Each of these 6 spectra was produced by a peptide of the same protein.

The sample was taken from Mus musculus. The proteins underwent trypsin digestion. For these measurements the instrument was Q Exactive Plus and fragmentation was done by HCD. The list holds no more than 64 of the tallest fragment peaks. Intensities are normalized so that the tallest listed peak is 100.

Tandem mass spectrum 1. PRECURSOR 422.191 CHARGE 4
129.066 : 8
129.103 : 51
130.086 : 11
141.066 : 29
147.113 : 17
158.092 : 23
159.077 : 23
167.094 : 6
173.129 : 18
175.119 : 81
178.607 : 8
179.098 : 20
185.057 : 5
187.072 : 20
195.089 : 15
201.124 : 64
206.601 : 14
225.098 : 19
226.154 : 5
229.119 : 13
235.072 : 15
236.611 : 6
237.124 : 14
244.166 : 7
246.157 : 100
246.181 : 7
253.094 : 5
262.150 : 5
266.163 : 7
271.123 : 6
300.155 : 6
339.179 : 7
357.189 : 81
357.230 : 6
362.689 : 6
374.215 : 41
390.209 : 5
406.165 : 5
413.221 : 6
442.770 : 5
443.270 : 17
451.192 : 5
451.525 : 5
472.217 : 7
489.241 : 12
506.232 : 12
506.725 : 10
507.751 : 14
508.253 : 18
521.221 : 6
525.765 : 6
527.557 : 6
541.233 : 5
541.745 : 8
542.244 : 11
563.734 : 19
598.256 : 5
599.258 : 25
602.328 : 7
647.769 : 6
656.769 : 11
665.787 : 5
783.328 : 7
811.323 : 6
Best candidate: ADLSHKEEGDDDQAR - 0.99
Matched peaks: 158.092 is y1-NH3, 159.077 is a2, 173.129 is internal LS-CO, 175.119 is y1, 179.098 is y3-NH3²⁺, 187.072 is b2, 201.124 is internal LS, 225.098 is internal SH, 229.119 is internal DL, 236.611 is y4-NH3²⁺, 246.157 is y2, 266.163 is internal HK, 300.155 is b3, 357.189 is y3-NH3, 374.215 is y3, 472.217 is y4-NH3, 489.241 is y4, 506.232 is b5-H2O, 541.745 is b10²⁺, 542.244 is b10²⁺ 13C, 599.258 is b11²⁺, 647.769 is b12-H2O²⁺, 656.769 is b12²⁺

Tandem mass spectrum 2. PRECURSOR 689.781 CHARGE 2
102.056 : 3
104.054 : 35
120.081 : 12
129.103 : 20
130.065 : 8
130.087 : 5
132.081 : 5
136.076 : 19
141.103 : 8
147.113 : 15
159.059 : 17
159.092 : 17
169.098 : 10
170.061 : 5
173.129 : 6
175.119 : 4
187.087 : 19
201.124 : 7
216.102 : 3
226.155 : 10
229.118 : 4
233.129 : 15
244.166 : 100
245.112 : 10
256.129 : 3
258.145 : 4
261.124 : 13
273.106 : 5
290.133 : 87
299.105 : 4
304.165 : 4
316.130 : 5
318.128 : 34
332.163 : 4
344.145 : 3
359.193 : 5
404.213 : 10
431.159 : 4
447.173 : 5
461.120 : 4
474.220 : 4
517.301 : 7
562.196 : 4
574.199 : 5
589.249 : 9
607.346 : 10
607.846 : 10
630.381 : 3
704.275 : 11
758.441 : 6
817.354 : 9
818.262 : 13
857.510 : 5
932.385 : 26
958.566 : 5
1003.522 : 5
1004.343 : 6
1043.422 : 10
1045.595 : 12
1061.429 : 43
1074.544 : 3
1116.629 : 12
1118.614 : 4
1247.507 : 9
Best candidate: MWEDLDDDDPK - 0.99
Matched peaks: 102.056 is imm(E), 104.054 is imm(M), 129.103 is y1-H2O, 130.087 is y1-NH3, 147.113 is y1, 159.092 is imm(W), 201.124 is internal DL-CO, 226.155 is y2-H2O, 229.118 is internal DL, 244.166 is y2, 290.133 is a2, 316.130 is internal WE, 318.128 is b2, 344.145 is internal DLD, 359.193 is y3, 431.159 is internal WED, 447.173 is b3, 474.220 is y4, 562.196 is b4, 589.249 is y5, 704.275 is y6, 817.354 is y7, 932.385 is y8, 1043.422 is y9-H2O, 1061.429 is y9, 1247.507 is y10

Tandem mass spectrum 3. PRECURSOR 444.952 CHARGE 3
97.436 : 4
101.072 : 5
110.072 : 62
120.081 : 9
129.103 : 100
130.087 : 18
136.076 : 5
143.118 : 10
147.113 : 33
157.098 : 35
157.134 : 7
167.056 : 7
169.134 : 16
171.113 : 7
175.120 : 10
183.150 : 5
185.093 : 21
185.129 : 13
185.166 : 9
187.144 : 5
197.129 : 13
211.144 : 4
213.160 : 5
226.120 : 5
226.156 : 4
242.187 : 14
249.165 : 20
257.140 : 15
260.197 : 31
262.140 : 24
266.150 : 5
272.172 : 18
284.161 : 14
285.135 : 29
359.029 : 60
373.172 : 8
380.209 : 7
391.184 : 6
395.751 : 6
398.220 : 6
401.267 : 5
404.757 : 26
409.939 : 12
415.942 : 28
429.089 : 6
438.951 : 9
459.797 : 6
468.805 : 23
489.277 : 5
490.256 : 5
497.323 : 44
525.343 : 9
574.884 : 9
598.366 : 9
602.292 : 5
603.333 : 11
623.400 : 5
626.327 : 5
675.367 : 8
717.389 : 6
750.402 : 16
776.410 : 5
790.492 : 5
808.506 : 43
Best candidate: SPVIKPLTPKPR - 0.99
Matched peaks: 157.098 is a2, 175.120 is y1, 185.093 is b2, 249.165 is y4²⁺, 266.150 is b3-H2O, 272.172 is y2, 284.161 is b3, 395.751 is y7-H2O²⁺, 404.757 is y7²⁺, 415.942 is y11³⁺, 438.951 is precursor-H2O³⁺, 459.797 is y8-H2O²⁺, 468.805 is y8²⁺, 497.323 is y4, 525.343 is b5, 574.884 is y10²⁺, 598.366 is y5, 790.492 is y7-H2O, 808.506 is y7

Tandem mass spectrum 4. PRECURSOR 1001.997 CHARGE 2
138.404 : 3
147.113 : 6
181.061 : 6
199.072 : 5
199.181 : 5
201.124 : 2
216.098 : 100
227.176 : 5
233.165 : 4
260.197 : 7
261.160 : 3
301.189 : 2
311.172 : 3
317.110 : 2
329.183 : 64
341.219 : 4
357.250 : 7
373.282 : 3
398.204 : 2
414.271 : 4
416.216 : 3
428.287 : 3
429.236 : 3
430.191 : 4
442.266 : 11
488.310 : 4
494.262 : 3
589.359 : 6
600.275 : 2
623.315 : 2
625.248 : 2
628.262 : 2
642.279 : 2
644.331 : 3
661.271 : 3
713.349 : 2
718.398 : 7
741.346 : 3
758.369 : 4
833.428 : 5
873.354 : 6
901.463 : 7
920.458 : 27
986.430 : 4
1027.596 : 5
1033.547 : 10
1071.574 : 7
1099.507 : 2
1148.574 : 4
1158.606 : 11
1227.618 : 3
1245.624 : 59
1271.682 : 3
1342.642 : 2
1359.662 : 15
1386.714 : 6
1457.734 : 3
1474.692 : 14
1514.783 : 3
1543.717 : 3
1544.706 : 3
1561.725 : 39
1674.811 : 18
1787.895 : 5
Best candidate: SQILSDNPDISDETDIIK - 0.99
Matched peaks: 147.113 is y1, 199.072 is b2-NH3, 199.181 is internal IL-CO, 201.124 is internal LS, 216.098 is b2, 227.176 is internal IL, 260.197 is y2, 301.189 is a3, 311.172 is b3-H2O, 317.110 is internal SDN, 329.183 is b3, 373.282 is y3, 414.271 is a4, 429.236 is internal ILSD, 430.191 is internal LSDN, 442.266 is b4, 488.310 is y4, 589.359 is y5, 623.315 is y11²⁺, 644.331 is b6, 718.398 is y6, 741.346 is b7-NH3, 758.369 is b7, 833.428 is y7, 920.458 is y8, 1033.547 is y9, 1148.574 is y10, 1227.618 is y11-H2O, 1245.624 is y11, 1342.642 is y12-NH3, 1359.662 is y12, 1474.692 is y13, 1543.717 is y14-H2O, 1544.706 is y14-NH3, 1561.725 is y14, 1674.811 is y15, 1787.895 is y16

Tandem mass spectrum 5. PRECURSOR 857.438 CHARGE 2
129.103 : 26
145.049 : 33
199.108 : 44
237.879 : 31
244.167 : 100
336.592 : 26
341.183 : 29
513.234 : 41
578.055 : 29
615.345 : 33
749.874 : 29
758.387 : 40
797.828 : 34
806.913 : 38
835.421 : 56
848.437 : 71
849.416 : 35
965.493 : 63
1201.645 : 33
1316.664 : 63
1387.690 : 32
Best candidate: TPQADKTEEVKENPK - 0.99
Matched peaks: 129.103 is y1-H2O, 199.108 is b2, 244.167 is y2, 341.183 is y3-NH3, 513.234 is b5, 615.345 is y5, 749.874 is y13-NH3²⁺, 758.387 is y13²⁺, 806.913 is y14²⁺, 848.437 is precursor-H2O²⁺, 1201.645 is y10, 1316.664 is y11, 1387.690 is y12

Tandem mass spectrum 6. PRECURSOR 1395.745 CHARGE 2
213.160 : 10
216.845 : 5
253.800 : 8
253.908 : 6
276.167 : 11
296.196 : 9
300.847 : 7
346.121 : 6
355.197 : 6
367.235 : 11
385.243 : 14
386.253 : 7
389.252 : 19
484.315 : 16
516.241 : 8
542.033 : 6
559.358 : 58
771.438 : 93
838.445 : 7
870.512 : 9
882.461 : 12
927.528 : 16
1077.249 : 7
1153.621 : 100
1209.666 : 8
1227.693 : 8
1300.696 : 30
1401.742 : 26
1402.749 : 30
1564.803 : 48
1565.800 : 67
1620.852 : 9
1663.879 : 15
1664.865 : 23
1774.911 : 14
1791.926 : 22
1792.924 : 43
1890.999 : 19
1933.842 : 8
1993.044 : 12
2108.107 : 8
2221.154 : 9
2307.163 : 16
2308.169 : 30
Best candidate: LVTAVSNNTVQVYTFPEGVPDGILTR - 0.99
Matched peaks: 213.160 is b2, 276.167 is y2, 296.196 is b3-H2O, 367.235 is b4-H2O, 385.243 is b4, 389.252 is y3, 484.315 is b5, 559.358 is y5, 771.438 is y7, 870.512 is y8, 882.461 is b9-H2O, 927.528 is y9, 1153.621 is y11, 1300.696 is y12, 1401.742 is y13, 1402.749 is y13 13C, 1564.803 is y14, 1565.800 is y14 13C, 1663.879 is y15, 1774.911 is y16-NH3, 1791.926 is y16, 1792.924 is y16 13C, 1890.999 is y17, 2307.163 is y21, 2308.169 is y21 13C

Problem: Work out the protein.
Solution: WD repeat and HMG-box DNA-binding protein 1 (Wdhd1, P59328).

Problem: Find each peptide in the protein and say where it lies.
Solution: MWEDLDDDDPK (39-49), LVTAVSNNTVQVYTFPEGVPDGILTR (67-92), ADLSHKEEGDDDQAR (385-399), SPVIKPLTPKPR (949-960), TPQADKTEEVKENPK (974-988), SQILSDNPDISDETDIIK (1020-1037).

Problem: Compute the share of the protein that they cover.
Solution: Covered: 97 of 1117 residues = 9%.